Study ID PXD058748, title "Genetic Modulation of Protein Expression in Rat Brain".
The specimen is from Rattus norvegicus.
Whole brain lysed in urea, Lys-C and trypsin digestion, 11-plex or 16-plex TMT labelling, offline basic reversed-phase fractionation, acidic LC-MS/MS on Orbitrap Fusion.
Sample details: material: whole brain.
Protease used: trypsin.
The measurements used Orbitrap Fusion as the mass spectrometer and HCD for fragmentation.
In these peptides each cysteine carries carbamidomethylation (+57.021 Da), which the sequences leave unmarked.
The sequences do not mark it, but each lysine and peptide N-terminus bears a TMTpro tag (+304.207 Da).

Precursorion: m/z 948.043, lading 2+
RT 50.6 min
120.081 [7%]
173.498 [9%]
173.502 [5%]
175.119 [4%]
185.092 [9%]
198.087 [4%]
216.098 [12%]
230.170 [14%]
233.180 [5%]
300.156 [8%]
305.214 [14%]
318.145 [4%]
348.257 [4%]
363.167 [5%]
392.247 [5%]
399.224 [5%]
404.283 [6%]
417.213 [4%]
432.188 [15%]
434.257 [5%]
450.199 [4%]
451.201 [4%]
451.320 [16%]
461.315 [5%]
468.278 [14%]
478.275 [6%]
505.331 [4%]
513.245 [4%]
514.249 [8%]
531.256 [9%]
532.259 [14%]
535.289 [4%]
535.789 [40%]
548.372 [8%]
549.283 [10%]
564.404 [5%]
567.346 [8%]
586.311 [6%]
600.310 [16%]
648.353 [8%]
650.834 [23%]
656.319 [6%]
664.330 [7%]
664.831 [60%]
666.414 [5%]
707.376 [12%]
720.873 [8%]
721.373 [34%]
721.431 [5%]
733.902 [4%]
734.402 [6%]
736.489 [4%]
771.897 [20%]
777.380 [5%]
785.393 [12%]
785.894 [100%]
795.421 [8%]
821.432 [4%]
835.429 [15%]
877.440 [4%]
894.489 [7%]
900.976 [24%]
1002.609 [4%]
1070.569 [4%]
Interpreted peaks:
imm(F) 120.081
cleaved tag 305.214
b1+ 434.257
y1+ 451.320
b2+ 549.283
y2+ 564.404
b3+ 648.353
y4+ 736.489
b4+ 795.421
b5+ 894.489
Proposed peptides:
* EDVFVHQTAIK | high
Modified residues: only the fixed ones; Elemental formula: C74[13C]14H141N17[15N]4O24; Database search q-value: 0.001; Precursor neutral mass: 1894.071 Da; Stretches of unproven order: H6-Q7, T8-A9